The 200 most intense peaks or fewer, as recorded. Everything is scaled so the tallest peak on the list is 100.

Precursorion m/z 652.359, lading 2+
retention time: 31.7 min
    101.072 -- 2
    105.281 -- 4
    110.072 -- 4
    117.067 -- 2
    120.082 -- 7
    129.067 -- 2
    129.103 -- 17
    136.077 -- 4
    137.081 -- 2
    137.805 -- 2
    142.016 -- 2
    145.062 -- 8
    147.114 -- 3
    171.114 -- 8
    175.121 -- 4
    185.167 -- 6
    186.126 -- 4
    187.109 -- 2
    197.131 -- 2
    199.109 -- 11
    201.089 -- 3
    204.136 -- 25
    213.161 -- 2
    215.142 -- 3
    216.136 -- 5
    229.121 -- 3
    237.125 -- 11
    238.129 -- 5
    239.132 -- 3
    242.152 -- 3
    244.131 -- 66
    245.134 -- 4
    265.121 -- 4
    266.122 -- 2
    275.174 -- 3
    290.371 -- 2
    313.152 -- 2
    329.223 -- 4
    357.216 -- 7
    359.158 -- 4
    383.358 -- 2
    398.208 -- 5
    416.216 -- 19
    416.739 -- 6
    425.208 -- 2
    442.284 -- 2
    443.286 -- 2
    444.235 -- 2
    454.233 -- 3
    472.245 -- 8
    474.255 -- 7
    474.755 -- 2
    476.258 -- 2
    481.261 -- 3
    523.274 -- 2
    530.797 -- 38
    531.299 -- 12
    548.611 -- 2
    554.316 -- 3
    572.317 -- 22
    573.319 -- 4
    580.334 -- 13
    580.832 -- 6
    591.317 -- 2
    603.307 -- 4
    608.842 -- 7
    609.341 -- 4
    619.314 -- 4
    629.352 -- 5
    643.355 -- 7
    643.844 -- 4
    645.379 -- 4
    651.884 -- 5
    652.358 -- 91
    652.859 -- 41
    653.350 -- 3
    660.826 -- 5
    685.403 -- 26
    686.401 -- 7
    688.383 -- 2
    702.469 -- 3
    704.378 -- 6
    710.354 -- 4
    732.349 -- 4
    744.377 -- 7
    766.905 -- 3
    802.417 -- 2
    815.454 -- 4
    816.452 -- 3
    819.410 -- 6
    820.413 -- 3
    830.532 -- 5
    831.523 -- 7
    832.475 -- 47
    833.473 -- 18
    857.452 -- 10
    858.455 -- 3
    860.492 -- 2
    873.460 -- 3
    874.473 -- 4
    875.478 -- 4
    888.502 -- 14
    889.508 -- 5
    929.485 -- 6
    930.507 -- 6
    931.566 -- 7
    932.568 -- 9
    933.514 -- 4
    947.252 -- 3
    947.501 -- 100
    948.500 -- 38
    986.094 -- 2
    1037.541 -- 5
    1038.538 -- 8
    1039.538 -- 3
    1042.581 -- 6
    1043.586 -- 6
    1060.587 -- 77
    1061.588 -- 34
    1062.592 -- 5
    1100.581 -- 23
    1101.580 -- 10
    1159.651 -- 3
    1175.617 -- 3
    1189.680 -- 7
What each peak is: {"147.114": "y1", "204.136": "y2", "416.216": "y4", "572.317": "y5", "685.403": "y6", "832.475": "y7", "416.739": "y7 2+", "947.501": "y8", "474.255": "y8 2+", "1060.587": "y9", "530.797": "y9 2+", "1159.651": "y10", "580.334": "y10 2+", "608.842": "y11 2+", "145.062": "b2", "244.131": "b3", "357.216": "b4", "472.245": "b5", "619.314": "b6", "888.502": "b8", "1100.581": "b10", "129.103": "y1-H2O", "186.126": "y2-H2O", "187.109": "y2-NH3", "398.208": "y4-H2O", "815.454": "y7-NH3", "929.485": "y8-H2O", "1042.581": "y9-H2O", "454.233": "b5-H2O", "117.067": "a2", "216.136": "a3", "329.223": "a4", "591.317": "a6", "643.355": "p-H2O 2+", "643.844": "p-NH3 2+", "652.358": "p 2+", "185.167": "int(VL-CO)", "213.161": "int(VL)", "229.121": "int(LD)", "120.082": "F immonium", "245.134": "b3 M+1", "474.755": "y8 2+ M+1", "531.299": "y9 2+ M+1", "573.319": "y5 M+1", "580.832": "y10 2+ M+1", "609.341": "y11 2+ M+1", "652.859": "p 2+ M+1", "686.401": "y6 M+1", "816.452": "y7-NH3 M+1", "833.473": "y7 M+1", "889.508": "b8 M+1", "948.500": "y8 M+1", "1043.586": "y9-H2O M+1", "1061.588": "y9 M+1", "1062.592": "y9 M+2", "1101.580": "b10 M+1"}
Match: SGVLDFLRPDGK (0.99)
Modifications: none
Elemental formula: C58H94N16O18
Calculated mass: 1302.6932 Da
Share of listed intensity explained: 76%
Bonds covered: 10 of 11
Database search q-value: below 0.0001
Precursor neutral mass: 1302.703 Da
Order not shown by the fragments: P9-D10

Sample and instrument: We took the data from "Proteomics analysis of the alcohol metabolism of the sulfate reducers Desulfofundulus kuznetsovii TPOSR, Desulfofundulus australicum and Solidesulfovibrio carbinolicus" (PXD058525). Enzyme used for proteolysis: trypsin. Instrument used: Orbitrap Exploris 480. Fragmentation used: HCD.